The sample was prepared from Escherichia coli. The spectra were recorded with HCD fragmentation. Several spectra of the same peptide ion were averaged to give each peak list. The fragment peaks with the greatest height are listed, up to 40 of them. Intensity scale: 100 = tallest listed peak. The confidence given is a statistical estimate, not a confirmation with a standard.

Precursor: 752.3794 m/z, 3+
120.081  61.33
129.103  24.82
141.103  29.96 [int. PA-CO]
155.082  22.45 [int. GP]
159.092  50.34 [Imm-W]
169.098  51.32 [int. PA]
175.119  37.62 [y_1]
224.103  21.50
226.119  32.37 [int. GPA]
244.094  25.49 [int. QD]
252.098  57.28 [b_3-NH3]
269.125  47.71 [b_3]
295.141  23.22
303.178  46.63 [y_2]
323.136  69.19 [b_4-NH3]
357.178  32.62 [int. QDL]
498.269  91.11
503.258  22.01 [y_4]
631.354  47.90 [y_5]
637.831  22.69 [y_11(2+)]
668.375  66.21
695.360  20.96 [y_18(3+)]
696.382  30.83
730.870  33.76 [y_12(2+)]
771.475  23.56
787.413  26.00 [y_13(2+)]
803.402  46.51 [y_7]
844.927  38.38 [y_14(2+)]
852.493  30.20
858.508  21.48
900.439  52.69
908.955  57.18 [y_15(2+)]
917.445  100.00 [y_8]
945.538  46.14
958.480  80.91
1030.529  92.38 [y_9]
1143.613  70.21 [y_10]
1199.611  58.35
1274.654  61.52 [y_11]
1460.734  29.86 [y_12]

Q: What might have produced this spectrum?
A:
  NGPAVQDLWMLLNGDKAEQR | 99%